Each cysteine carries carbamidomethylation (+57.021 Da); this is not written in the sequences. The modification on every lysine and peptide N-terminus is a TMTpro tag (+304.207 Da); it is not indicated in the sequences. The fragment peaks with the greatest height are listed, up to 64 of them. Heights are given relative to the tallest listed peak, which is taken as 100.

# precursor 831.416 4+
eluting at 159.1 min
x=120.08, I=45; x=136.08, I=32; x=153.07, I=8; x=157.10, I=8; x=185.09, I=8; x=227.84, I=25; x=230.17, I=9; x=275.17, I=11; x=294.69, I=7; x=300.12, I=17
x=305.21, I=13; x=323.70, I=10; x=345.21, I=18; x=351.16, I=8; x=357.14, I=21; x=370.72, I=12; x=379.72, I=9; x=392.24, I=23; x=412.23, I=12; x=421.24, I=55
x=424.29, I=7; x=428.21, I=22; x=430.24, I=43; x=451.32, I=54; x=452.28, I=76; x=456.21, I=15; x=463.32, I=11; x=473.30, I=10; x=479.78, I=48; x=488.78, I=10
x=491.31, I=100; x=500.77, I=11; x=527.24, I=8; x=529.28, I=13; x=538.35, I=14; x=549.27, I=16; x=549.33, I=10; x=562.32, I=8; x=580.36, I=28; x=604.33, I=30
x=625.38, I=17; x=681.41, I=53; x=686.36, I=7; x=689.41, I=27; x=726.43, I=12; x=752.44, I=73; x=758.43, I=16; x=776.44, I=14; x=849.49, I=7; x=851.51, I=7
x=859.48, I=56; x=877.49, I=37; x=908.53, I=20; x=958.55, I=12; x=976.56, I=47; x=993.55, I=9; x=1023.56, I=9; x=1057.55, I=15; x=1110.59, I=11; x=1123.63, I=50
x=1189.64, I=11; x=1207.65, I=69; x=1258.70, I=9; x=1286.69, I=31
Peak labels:
451.32  y1
538.35  y2
625.38  y3
726.43  y4
1057.55  y7
529.28  y7^2+
452.28  b1
549.33  b2
993.55  y7-64
424.29  a1
120.08  F immonium
305.21  whole tag
Possible identities:
#1 FPPPQELSQDSFGSQASSAPSM(ox)TSSK 90%
Elemental formula: C131[13C]14H226N32[15N]4O50S; Calculated monoisotopic mass: 3321.6320 Da; Intensity explained: 19%; Precursor neutral mass: 3321.635 Da; Order taken from the database: P3-A19, P20-M22
Probably co-isolated: SVPTSTVFYPSDGVATEK (3+), giving b2 491.31, y2 580.36, y3 681.41, b4 689.41, y4 752.44, b5 776.44, y5 851.51, b6 877.49, y6 908.53, b7 976.56, y7 1023.56, y8 1110.59, b8 1123.63, y9 1207.65, b9 1286.69

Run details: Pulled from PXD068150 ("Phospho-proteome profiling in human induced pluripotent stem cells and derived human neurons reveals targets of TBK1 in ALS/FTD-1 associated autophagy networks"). The sample analysed here came from Homo sapiens. Experimental condition: method: TMTpro 18-plex, Orbitrap HCD MS2. The peptides come from proteins digested with trypsin. The method of fragmentation was HCD.